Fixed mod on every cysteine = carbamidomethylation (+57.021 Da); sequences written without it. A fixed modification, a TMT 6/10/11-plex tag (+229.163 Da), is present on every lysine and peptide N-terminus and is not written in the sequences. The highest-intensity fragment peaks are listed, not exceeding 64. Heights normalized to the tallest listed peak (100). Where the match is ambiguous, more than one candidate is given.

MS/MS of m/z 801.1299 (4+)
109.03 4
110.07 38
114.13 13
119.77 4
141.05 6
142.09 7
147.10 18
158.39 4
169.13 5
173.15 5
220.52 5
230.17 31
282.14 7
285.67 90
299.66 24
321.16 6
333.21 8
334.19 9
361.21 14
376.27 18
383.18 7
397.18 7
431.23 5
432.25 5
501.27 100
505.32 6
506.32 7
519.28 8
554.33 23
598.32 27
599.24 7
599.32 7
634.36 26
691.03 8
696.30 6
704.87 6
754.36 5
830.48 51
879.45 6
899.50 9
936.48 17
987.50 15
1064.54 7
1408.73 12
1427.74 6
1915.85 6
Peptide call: MAS(+79.97)PPPSGPPSAAHTPFHQS(+79.97)PVEEK
ID confidence: 0.99
Other contenders: none close
Modifications: phosphorylation on S3 and phosphorylation on S20 | Chemical formula: C130[13C]8H213N33[15N]2O46P2S | Calculated monoisotopic mass: 3200.4809 Da | Precursor error: +3.0 ppm | Matched intensity: 56% | Cleavages seen: 8 of 24
Explained peaks:
109.03 4 ?
110.07 38 imm H
114.13 13 ?
119.77 4 ?
141.05 6 ?
142.09 7 ?
147.10 18 ?
158.39 4 ?
169.13 5 ?
173.15 5 ?
220.52 5 ?
230.17 31 whole tag
282.14 7 int. PPS
285.67 90 ?
299.66 24 ?
321.16 6 ?
333.21 8 a1
334.19 9 ?
361.21 14 b1
376.27 18 y1
383.18 7 ?
397.18 7 ?
431.23 5 ?
432.25 5 b2
501.27 100 b3-H3PO4
505.32 6 y2
506.32 7 ?
519.28 8 ?
554.33 23 ?
598.32 27 b4-H3PO4
599.24 7 b3
599.32 7 ?
634.36 26 y3
691.03 8 ?
696.30 6 b4
704.87 6 y10-H3PO4^2+
754.36 5 ?
830.48 51 y5
879.45 6 b7-H3PO4
899.50 9 y6-H3PO4
936.48 17 b8-H3PO4
987.50 15 ?
1064.54 7 ?
1408.73 12 y10-H3PO4
1427.74 6 ?
1915.85 6 ?

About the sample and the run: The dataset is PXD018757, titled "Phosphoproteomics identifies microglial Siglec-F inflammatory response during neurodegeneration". Sample source (organism): Mus musculus. The sample was digested using trypsin. The fragments were produced by HCD.